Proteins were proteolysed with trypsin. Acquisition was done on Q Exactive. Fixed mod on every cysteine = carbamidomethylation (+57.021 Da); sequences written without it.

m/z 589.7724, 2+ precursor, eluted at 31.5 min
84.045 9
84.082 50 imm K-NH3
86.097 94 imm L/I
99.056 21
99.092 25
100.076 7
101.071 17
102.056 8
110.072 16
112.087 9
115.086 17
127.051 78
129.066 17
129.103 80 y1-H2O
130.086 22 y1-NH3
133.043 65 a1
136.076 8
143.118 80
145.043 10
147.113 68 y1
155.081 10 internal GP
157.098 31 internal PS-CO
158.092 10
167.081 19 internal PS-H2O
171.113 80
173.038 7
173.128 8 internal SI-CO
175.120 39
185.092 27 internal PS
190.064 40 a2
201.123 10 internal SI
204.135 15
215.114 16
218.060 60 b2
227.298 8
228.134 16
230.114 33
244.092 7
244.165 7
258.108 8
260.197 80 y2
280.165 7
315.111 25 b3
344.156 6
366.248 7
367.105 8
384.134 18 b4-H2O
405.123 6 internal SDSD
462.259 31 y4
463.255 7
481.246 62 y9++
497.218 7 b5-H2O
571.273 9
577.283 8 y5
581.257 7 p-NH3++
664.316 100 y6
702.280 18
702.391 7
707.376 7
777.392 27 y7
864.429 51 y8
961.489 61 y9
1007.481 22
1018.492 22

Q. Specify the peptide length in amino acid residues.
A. Residue count: 11.

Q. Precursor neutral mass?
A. Taking the proton mass 1.00728 off the m/z and then multiplying by 2 gives 1177.530 Da.

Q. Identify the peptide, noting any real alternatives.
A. CGPSISDSDLK
Confidence: 99%
Next best: none in contention

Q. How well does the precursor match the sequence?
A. Theoretical m/z = 589.7715, thus error = +1.5 ppm.

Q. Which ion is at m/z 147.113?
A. The ion y1 accounts for m/z 147.113: the last residue (K), charge 1+.